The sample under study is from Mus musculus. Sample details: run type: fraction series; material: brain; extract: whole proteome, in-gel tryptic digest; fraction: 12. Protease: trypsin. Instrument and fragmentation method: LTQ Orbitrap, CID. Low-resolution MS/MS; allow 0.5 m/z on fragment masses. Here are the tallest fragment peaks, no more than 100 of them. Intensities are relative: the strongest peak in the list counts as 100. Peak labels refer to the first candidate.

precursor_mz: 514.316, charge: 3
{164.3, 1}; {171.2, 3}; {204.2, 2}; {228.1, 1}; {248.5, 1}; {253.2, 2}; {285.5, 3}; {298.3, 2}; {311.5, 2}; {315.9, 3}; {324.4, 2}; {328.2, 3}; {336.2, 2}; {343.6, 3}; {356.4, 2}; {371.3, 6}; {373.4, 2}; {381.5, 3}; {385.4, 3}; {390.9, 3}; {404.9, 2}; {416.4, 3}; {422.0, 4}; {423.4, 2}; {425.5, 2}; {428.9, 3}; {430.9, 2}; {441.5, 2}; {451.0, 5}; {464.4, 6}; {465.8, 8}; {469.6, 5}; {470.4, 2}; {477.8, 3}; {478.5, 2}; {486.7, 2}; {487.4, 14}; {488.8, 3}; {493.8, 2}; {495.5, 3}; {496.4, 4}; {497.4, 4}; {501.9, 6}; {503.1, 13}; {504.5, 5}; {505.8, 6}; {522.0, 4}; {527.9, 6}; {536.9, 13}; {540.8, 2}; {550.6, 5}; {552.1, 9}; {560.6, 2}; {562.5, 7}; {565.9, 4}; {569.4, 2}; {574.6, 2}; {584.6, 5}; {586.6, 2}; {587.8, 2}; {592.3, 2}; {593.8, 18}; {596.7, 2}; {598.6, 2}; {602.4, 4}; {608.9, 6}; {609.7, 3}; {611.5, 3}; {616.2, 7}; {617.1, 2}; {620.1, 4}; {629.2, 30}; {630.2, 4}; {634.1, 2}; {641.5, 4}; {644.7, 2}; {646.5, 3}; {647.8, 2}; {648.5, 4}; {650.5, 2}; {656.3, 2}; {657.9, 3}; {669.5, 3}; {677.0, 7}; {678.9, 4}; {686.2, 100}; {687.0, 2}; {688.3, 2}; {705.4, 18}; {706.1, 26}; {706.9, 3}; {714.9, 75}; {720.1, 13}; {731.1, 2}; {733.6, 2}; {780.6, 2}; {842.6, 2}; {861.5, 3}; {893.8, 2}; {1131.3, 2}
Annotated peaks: y2 (204.2), y8^2+ (430.9), y9^2+ (487.4), y10^2+ (536.9), y11^2+ (593.8), y12^2+ (629.2), y13^2+ (686.2), b2 (171.2), b13^2+ (669.5), b14^3+ (465.8), y14-H2O^2+ (705.4), y14-NH3^2+ (706.1)
What it could be:
- LGNAIVIVLGHHLGK, 99%
Molecular formula: C71H121N21O17 | Calculated mass: 1539.9249 Da | Share of listed intensity explained: 39%